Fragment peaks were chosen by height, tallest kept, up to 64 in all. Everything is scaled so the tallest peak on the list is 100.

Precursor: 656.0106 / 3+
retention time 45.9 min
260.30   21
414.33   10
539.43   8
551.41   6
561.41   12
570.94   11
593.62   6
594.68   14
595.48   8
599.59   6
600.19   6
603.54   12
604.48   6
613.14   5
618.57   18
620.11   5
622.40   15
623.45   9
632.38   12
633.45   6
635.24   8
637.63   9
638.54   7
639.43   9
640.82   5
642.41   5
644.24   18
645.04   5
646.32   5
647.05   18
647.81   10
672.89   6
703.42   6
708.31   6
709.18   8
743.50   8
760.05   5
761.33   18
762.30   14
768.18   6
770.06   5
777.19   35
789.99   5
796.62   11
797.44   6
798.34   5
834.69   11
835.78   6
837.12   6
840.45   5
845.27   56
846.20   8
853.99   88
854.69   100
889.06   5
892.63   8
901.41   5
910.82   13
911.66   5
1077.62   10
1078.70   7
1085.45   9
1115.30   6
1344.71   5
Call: IGKDHAPATWKEAGEDLK
Chance of being right: 99%
PTMs: none
Theoretical neutral mass: 1964.9956 Da
Precursor error: +7.3 ppm
Backbone bonds with an ion: 12 of 17
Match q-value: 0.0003
Observed mass: 1965.010 Da
Peak identities: 853.99 = b16^2 | 845.27 = b16-H2O^2 | 777.19 = y14^2 | 260.30 = y2 | 618.57 = y17^3 | 761.33 = y7 | 622.40 = b6 | 594.68 = b11-H2O^2 | 910.82 = b17^2 | 603.54 = b11^2 | 632.38 = y6 | 561.41 = y5 | 834.69 = y15^2 | 796.62 = b15^2 | 414.33 = b4 | 1077.62 = b10 | 743.50 = y7-H2O | 539.43 = b10^2 | 1078.70 = b10 M+1 | 633.45 = y6 M+1 | 551.41 = b5 | 672.89 = y12^2 | 703.42 = b13^2 | 1344.71 = y12

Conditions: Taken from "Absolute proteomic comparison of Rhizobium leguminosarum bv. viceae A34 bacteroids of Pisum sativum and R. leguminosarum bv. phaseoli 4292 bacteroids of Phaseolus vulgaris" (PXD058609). Sample conditions: material: root nodule bacteroids. The enzyme used for digestion was trypsin. The peptide ions were fragmented by CID; the mass spectrometer was LTQ Orbitrap. Fragment masses are of low resolution, good to about 0.5 m/z.